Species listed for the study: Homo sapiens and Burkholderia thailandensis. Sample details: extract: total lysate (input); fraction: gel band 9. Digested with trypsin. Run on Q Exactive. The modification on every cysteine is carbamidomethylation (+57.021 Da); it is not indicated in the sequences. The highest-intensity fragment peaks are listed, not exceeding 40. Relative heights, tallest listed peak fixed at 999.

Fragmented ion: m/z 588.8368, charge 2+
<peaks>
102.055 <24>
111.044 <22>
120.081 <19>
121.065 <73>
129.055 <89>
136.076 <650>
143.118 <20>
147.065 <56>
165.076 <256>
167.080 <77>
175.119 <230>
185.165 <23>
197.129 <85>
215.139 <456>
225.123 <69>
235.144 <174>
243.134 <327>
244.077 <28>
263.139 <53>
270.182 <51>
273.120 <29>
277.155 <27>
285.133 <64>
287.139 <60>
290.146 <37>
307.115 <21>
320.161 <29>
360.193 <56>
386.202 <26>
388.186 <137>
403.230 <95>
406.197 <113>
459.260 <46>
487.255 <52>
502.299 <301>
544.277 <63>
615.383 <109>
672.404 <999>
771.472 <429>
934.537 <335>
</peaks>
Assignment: ELYVGIVIDR [0.99]
PTMs: none; Chemical formula: C54H89N13O16; Intensity explained: 84%; Bonds covered: 8 of 9; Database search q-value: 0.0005; Source protein: Succinate--CoA ligase [ADP-forming] subunit beta (sucC, Q2T0U7); Location: 107-116; Precursor neutral mass: 1175.659 Da; Stretches of unproven order: E1-L2
Marked peaks:
m/z 175.12: y_1
m/z 290.15: y_2
m/z 403.23: y_3
m/z 502.30: y_4
m/z 615.38: y_5
m/z 672.40: y_6
m/z 771.47: y_7
m/z 934.54: y_8
m/z 243.13: b_2
m/z 406.20: b_3
m/z 273.12: y_2-NH3
m/z 386.20: y_3-NH3
m/z 459.26: y_8-NH3 2+
m/z 225.12: b_2-H2O
m/z 388.19: b_3-H2O
m/z 487.26: b_4-H2O
m/z 544.28: b_5-H2O
m/z 102.06: a_1
m/z 215.14: a_2
m/z 235.14: internal YV-CO
m/z 263.14: internal YV
m/z 270.18: internal VGI
m/z 277.16: internal LY
m/z 320.16: internal YVG
m/z 136.08: imm. Y